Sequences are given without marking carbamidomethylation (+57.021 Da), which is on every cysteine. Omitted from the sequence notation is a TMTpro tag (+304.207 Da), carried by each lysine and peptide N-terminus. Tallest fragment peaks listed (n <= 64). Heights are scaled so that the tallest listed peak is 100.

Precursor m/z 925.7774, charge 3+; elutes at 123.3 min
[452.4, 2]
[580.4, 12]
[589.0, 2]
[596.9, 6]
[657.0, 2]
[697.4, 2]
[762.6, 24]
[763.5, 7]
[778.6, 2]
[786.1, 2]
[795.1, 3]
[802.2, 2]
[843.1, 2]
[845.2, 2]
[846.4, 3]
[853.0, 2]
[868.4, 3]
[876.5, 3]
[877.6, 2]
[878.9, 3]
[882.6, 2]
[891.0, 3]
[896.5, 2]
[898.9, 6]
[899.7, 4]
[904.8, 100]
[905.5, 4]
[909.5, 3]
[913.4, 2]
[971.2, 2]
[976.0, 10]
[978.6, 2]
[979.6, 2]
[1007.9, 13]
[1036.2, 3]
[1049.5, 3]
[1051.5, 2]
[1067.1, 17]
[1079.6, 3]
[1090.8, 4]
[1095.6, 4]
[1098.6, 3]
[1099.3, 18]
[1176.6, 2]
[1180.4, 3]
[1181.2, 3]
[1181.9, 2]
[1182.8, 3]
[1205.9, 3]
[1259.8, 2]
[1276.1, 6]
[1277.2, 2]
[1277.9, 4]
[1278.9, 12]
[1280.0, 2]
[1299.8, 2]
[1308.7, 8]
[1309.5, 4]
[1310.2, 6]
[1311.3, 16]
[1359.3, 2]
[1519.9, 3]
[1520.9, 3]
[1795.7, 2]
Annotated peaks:
762.6,y7
978.6,y9 +TD
1205.9,y11 +NL
882.6,y15(2+)
580.4,b2 +CD
1007.9,b13(2+)
1036.2,b14(2+) +G
1079.6,b15(2+) +S
1519.9,y13-NH3
763.5,y7+i
979.6,y9+i
1520.9,y13-NH3+i
Leading candidate: CDM[Oxidation]RENLW[Dioxidation]LNLTDGSILCGR
Match confidence: speculative, 35%
Observed mass: 2774.310 Da

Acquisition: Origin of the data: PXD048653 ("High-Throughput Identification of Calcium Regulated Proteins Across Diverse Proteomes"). In terms of species, the sample is from Homo sapiens. Proteome integral solubility alteration (PISA) thermal stability assays were used to find proteins whose thermostability changes with calcium, across human cell lysate, yeast lysate and mouse mitochondria. In these runs, HEK293T lysates treated with EGTA, calcium, magnesium or calcium plus magnesium were heated over a 42-62 °C gradient, and the soluble fractions were TMTpro-multiplexed and fractionated. Conditions of this sample: strain: HEK293T; material: cell lysate, soluble fraction after heating; treatment: thermal gradient 42-62 °C (PISA). The digesting enzyme was trypsin. MS instrument: Orbitrap Eclipse | fragmentation: CID. Fragment masses are of low resolution, good to about 0.5 m/z.